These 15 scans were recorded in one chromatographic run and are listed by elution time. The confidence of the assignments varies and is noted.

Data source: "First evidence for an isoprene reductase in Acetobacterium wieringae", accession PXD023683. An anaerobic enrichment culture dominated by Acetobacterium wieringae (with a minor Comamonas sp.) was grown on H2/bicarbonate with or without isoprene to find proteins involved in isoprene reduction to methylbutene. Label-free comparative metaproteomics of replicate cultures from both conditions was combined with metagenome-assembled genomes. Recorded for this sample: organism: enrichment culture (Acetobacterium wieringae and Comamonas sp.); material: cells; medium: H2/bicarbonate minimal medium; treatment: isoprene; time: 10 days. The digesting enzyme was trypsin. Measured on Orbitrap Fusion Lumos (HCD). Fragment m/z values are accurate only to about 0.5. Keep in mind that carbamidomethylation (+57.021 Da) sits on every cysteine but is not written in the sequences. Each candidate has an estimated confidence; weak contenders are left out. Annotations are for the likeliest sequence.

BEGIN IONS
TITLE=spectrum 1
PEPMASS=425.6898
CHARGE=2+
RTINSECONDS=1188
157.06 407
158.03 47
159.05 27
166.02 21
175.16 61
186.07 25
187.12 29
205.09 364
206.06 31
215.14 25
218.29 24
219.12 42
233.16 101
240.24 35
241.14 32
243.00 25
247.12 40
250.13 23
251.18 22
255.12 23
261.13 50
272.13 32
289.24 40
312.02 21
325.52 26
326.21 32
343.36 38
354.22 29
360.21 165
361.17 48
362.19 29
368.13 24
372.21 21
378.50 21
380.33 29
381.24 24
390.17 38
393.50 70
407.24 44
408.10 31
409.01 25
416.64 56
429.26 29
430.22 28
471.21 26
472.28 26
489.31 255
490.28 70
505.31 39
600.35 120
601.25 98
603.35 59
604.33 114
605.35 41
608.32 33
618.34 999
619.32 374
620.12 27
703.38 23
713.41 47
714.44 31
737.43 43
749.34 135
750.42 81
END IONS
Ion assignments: {"175.16": "y1", "289.24": "y2", "360.21": "y3", "489.31": "y4", "618.34": "y5", "749.34": "y6", "233.16": "b2", "157.06": "y1-H2O", "272.13": "y2-NH3", "600.35": "y5-H2O", "215.14": "b2-H2O", "205.09": "a2", "361.17": "y3 iso1", "490.28": "y4 iso1", "619.32": "y5 iso1", "750.42": "y6 iso1"}
Peptide call: TMEEANR (95%)
Modifications: none
Molecular formula: C32H55N11O14S
Calculated mass: 849.3651 Da
Mass error: -0.0 ppm
Observed mass: 849.365 Da

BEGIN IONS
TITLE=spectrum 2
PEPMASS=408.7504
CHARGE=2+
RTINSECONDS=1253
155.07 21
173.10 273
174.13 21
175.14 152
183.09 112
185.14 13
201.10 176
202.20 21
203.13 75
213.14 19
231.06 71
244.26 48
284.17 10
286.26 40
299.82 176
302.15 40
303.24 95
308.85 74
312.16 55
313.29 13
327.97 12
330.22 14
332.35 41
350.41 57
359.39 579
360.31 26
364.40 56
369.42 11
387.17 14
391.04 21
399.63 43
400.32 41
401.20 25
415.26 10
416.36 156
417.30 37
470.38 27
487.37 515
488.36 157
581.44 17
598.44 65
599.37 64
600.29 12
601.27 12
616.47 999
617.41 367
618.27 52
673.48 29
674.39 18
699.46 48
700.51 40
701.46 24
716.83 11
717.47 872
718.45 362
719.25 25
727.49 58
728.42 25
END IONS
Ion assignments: {"175.14": "y1", "303.24": "y2", "416.36": "y3", "487.37": "y4", "244.26": "y4²⁺", "616.47": "y5", "717.47": "y6", "359.39": "y6²⁺", "201.10": "b2", "401.20": "b4", "286.26": "y2-NH3", "470.38": "y4-NH3", "598.44": "y5-H2O", "299.82": "y5-H2O²⁺", "699.46": "y6-H2O", "183.09": "b2-H2O", "312.16": "b3-H2O", "173.10": "a2", "302.15": "a3", "417.30": "y3 iso1", "488.36": "y4 iso1", "617.41": "y5 iso1", "718.45": "y6 iso1"}
Peptide call: VTEAIKR (95%)
Modifications: none
Molecular formula: C35H65N11O11
Calculated mass: 815.4865 Da
Mass error: -0.3 ppm
Observed mass: 815.486 Da

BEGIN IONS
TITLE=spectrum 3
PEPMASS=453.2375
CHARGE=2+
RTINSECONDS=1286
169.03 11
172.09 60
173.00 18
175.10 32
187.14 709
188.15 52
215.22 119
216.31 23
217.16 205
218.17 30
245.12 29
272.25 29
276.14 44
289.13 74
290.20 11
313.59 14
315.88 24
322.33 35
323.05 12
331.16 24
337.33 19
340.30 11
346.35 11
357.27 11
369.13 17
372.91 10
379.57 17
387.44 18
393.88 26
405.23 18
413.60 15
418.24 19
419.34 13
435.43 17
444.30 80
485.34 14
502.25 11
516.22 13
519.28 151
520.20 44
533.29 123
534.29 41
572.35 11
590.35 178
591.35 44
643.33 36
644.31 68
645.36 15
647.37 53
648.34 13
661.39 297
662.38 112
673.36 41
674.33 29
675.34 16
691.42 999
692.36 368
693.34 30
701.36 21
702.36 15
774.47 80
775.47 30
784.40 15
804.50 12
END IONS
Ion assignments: {"175.10": "y1", "289.13": "y2", "519.28": "y4", "590.35": "y5", "691.42": "y6", "215.22": "b2", "272.25": "y2-NH3", "673.36": "y6-H2O", "187.14": "a2", "444.30": "p-H2O²⁺", "520.20": "y4 iso1", "591.35": "y5 iso1", "692.36": "y6 iso1"}
Peptide call: TITATENR (99%)
Modifications: none
Molecular formula: C36H64N12O15
Calculated mass: 904.4614 Da
Mass error: -1.1 ppm
Observed mass: 904.460 Da

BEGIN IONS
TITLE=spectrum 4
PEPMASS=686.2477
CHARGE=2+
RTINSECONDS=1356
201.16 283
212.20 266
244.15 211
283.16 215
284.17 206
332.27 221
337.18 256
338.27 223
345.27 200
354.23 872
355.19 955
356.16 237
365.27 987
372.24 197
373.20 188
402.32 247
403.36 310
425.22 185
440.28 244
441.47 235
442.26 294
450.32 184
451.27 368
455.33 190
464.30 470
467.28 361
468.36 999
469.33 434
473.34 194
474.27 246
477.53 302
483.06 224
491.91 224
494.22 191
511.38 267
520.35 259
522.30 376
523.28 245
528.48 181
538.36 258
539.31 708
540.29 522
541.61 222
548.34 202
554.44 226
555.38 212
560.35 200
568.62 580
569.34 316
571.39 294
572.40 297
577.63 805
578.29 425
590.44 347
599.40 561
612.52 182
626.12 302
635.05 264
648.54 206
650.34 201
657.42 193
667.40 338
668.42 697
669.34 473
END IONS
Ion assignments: -
Peptide call: unassigned
Observed mass: 1370.481 Da

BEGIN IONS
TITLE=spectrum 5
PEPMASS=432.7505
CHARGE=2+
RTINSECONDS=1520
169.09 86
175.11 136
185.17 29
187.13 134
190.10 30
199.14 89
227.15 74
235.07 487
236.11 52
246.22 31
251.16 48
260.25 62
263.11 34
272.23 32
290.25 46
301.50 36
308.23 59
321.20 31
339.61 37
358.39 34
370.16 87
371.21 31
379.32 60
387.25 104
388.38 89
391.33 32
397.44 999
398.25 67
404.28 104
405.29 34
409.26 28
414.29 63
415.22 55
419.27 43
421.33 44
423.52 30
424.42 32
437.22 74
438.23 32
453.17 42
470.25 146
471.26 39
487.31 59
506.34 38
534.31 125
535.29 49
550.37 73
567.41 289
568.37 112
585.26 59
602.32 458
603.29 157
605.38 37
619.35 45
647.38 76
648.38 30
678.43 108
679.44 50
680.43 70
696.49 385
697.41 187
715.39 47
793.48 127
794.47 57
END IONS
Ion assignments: -
Peptide call: unknown
Observed mass: 863.486 Da

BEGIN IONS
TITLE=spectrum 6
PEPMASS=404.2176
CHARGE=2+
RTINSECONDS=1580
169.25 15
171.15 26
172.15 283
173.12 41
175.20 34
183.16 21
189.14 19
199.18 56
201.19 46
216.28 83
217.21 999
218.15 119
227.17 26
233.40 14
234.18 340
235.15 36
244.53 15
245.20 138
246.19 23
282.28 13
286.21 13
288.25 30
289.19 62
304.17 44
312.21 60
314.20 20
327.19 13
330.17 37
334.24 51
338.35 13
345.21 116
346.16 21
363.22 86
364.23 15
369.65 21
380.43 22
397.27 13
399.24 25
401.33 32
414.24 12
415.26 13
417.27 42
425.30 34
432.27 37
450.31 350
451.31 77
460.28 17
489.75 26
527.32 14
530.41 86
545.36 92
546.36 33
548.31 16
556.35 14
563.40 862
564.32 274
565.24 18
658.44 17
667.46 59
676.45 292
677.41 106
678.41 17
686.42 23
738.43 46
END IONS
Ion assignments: {"234.18": "y2", "363.22": "y3", "450.31": "y4", "563.40": "y5", "676.45": "y6", "245.20": "b2", "216.28": "y2-H2O", "345.21": "y3-H2O", "432.27": "y4-H2O", "545.36": "y5-H2O", "227.17": "b2-H2O", "217.21": "a2", "417.27": "a4", "364.23": "y3 iso1", "451.31": "y4 iso1", "564.32": "y5 iso1", "677.41": "y6 iso1"}
Peptide call: MILSESK (90%)
Modifications: none
Molecular formula: C34H62N8O12S
Calculated mass: 806.4208 Da
Mass error: -0.2 ppm
Observed mass: 806.421 Da

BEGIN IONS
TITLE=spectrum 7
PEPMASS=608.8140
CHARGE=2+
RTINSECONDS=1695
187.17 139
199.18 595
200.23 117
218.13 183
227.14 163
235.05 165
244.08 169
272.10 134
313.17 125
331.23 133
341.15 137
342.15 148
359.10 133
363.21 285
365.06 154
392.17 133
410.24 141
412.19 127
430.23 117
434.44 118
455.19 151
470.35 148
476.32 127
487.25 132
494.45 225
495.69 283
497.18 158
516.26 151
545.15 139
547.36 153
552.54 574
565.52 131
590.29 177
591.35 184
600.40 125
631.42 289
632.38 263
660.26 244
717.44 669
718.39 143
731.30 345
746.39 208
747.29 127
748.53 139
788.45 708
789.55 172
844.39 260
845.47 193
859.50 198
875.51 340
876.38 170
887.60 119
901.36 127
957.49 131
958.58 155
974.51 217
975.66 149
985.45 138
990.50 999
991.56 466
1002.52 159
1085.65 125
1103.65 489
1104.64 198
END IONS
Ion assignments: {"331.23": "y3", "494.45": "y4", "631.42": "y5", "746.39": "y6", "875.51": "y7", "990.50": "y8", "1103.65": "y9", "552.54": "y9²⁺", "227.14": "b2", "342.15": "b3", "957.49": "b8", "476.32": "y4-H2O", "199.18": "a2", "747.29": "y6 iso1", "876.38": "y7 iso1", "991.56": "y8 iso1", "1104.64": "y9 iso1"}
Peptide call: ILDEDHYALK (99%)
Modifications: none
Molecular formula: C55H85N13O18
Calculated mass: 1215.6136 Da
Mass error: -0.1 ppm
Observed mass: 1215.613 Da

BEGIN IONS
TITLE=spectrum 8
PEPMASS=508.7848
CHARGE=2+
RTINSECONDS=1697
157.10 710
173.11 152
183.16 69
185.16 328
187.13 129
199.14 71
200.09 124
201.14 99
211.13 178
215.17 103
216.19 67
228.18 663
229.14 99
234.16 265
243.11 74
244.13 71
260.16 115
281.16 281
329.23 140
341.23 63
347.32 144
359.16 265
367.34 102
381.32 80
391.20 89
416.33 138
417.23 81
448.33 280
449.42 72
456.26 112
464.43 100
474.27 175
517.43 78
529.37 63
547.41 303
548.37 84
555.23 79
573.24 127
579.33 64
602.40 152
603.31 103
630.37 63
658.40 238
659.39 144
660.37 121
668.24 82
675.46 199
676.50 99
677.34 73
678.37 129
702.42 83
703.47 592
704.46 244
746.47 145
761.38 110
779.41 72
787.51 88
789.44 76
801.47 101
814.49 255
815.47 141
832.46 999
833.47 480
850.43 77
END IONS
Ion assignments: {"260.16": "y2", "359.16": "y3", "474.27": "y4", "602.40": "y5", "703.47": "y6", "832.46": "y7", "185.16": "b2", "658.40": "b6", "243.11": "y2-NH3", "341.23": "y3-H2O", "456.26": "y4-H2O", "814.49": "y7-H2O", "157.10": "a2", "630.37": "a6", "704.46": "y6 iso1", "833.47": "y7 iso1"}
Peptide call: ALETQDVIK (95%)
Modifications: none
Molecular formula: C44H77N11O16
Calculated mass: 1015.5550 Da
Mass error: +0.1 ppm
Observed mass: 1015.555 Da

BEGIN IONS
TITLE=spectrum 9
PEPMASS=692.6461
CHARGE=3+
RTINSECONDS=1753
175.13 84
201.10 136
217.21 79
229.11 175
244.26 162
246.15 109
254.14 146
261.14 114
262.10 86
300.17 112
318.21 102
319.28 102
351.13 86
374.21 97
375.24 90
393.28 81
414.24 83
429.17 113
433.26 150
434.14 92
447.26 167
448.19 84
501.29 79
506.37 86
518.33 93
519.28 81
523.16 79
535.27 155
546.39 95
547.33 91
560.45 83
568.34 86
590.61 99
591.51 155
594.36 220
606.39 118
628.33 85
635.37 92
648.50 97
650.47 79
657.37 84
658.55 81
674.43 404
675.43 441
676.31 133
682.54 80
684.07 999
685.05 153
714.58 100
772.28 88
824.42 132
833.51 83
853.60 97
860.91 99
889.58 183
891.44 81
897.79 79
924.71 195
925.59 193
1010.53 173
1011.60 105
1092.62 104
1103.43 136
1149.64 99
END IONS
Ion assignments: {"175.13": "y1", "535.27": "y5", "891.44": "y8", "1149.64": "y10", "714.58": "y12²⁺", "772.28": "y13²⁺", "853.60": "y14²⁺", "924.71": "y16²⁺", "229.11": "b2", "300.17": "b3", "201.10": "a2"}
Peptide call: VEAAYDDYEEKEVTMAGR (98%)
Modifications: none
Molecular formula: C88H134N22O34S
Calculated mass: 2074.9154 Da
Mass error: +0.5 ppm
Observed mass: 2074.916 Da

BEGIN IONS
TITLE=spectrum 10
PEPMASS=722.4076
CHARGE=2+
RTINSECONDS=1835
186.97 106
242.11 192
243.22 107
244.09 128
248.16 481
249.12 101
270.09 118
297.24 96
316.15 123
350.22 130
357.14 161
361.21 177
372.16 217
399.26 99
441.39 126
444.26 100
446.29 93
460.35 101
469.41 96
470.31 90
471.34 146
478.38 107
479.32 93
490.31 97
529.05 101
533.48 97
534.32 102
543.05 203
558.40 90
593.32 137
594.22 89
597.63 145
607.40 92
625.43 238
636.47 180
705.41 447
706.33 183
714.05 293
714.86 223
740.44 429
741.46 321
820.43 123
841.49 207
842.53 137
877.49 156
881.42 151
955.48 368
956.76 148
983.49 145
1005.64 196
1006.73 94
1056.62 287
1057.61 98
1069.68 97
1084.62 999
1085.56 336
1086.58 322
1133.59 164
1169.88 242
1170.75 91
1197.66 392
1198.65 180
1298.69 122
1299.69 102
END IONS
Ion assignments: {"361.21": "y3", "460.35": "y4", "607.40": "y5", "270.09": "b3", "820.43": "b8-NH3", "242.11": "a3"}
Peptide call: VGIRQSPVFVGER (50%); or GIADERSLLEALR with an M+1 precursor (10%)
Observed mass: 1442.801 Da

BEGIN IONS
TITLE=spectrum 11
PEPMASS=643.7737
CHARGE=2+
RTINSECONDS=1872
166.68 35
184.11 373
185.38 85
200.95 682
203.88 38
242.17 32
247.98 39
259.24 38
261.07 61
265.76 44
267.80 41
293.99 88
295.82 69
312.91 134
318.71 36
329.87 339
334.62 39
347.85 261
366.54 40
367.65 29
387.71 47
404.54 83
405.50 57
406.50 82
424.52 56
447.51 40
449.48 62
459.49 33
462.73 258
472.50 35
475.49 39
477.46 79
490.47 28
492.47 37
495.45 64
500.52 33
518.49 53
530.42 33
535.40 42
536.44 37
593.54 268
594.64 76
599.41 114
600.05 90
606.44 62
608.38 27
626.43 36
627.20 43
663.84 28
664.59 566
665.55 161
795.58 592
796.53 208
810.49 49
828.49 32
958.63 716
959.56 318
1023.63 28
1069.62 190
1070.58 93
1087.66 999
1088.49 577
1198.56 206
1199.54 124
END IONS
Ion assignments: -
Peptide call: no confident match
Observed mass: 1285.533 Da

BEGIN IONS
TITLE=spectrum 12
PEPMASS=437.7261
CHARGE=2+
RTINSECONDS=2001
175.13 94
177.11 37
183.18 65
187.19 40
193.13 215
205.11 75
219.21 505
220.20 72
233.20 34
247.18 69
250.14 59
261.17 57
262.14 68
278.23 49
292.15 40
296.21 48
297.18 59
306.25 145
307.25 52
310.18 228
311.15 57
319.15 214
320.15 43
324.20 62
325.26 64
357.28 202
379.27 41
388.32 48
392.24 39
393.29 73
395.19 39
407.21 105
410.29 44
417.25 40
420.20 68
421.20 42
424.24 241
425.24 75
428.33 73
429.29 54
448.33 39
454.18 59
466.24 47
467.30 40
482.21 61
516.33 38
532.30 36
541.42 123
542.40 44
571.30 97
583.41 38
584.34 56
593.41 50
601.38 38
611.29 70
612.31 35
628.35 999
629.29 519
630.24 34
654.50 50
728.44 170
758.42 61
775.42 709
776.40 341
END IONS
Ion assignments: {"310.18": "y2", "424.24": "y3", "571.30": "y4", "628.35": "y5", "775.42": "y6", "247.18": "b2", "728.44": "b6", "292.15": "y2-H2O", "407.21": "y3-NH3", "611.29": "y5-NH3", "758.42": "y6-NH3", "219.21": "a2", "425.24": "y3 iso1", "612.31": "y5-NH3 iso1", "629.29": "y5 iso1", "776.40": "y6 iso1"}
Peptide call: VFGFNYK (95%)
Modifications: none
Molecular formula: C44H59N9O10
Calculated mass: 873.4385 Da
Mass error: -1.0 ppm
Observed mass: 873.438 Da

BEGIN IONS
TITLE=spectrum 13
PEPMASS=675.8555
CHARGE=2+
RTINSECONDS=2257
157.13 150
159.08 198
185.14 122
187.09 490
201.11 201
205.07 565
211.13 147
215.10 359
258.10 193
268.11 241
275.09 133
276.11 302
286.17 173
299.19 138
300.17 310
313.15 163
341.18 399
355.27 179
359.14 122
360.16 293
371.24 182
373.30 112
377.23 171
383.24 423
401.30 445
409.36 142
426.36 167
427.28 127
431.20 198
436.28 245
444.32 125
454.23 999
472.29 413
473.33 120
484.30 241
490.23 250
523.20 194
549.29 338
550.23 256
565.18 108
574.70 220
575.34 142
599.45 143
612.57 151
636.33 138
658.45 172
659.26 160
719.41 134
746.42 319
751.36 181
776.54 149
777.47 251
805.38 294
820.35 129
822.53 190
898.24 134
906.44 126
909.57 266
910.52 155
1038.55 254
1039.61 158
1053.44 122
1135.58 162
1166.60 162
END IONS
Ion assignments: {"371.24": "y3", "484.30": "y4", "599.45": "y5", "300.17": "y5²⁺", "746.42": "y6", "909.57": "y7", "1038.55": "y8", "1166.60": "y9", "185.14": "b2", "313.15": "b3", "157.13": "a2 or y1-H2O", "910.52": "y7 iso1", "1039.61": "y8 iso1"}
Peptide call: ALQEYFDLPVR (90%)
Modifications: none
Molecular formula: C63H95N15O18
Calculated mass: 1349.6980 Da
Mass error: -1.1 ppm
Observed mass: 1349.696 Da

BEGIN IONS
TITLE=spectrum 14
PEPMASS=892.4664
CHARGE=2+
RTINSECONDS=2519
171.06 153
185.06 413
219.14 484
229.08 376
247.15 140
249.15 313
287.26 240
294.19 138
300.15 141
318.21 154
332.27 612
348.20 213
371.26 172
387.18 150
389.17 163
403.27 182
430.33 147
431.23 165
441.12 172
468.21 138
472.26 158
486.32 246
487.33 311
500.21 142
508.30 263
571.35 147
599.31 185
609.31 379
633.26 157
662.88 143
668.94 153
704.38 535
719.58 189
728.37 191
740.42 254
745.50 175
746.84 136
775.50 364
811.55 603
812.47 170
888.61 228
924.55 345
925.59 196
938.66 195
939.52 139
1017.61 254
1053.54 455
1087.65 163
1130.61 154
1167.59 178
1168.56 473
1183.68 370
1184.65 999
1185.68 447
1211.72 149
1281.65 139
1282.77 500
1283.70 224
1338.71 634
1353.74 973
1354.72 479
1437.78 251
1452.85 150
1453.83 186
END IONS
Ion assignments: {"294.19": "y2", "508.30": "y4", "609.31": "y5", "740.42": "y6", "811.55": "y7", "924.55": "y8", "1053.54": "y9", "1167.59": "y10", "1282.77": "y11", "1353.74": "y12", "1452.85": "y13", "185.06": "b2", "332.27": "b3", "431.23": "b4", "389.17": "y3-H2O", "599.31": "b6-H2O", "403.27": "a4", "812.47": "y7 iso1", "925.59": "y8 iso1", "1283.70": "y11 iso1", "1354.72": "y12 iso1"}
Peptide call: IAFVADNEIAMTTLFK (99%)
Modifications: none
Molecular formula: C82H130N18O24S
Calculated mass: 1782.9226 Da
Mass error: -2.4 ppm
Observed mass: 1782.918 Da

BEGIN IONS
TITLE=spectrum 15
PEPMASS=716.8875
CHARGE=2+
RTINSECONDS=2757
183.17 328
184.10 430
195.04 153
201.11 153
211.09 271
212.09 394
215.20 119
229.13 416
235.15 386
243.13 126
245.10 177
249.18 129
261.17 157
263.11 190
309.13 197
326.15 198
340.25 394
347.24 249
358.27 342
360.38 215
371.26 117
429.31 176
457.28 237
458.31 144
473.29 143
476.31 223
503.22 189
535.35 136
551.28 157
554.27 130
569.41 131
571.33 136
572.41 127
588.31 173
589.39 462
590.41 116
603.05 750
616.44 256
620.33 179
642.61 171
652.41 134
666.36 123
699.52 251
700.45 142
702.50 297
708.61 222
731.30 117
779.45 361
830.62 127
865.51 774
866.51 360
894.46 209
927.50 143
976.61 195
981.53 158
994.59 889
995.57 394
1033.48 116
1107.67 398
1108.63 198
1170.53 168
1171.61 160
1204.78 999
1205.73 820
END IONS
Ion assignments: {"347.24": "y3", "476.31": "y4", "589.39": "y5", "702.50": "y6", "865.51": "y7", "994.59": "y8", "1107.67": "y9", "1204.78": "y10", "603.05": "y10²⁺", "229.13": "b2", "326.15": "b3", "731.30": "b6", "571.33": "y5-H2O", "976.61": "y8-H2O", "211.09": "b2-H2O", "212.09": "b2-NH3", "309.13": "b3-NH3", "551.28": "b5-NH3", "201.11": "a2", "590.41": "y5 iso1", "866.51": "y7 iso1", "995.57": "y8 iso1", "1108.63": "y9 iso1", "1205.73": "y10 iso1"}
Peptide call: NNPLEYILESIK (99%)
Modifications: none
Molecular formula: C65H105N15O21
Calculated mass: 1431.7609 Da
Mass error: -0.3 ppm
Observed mass: 1431.760 Da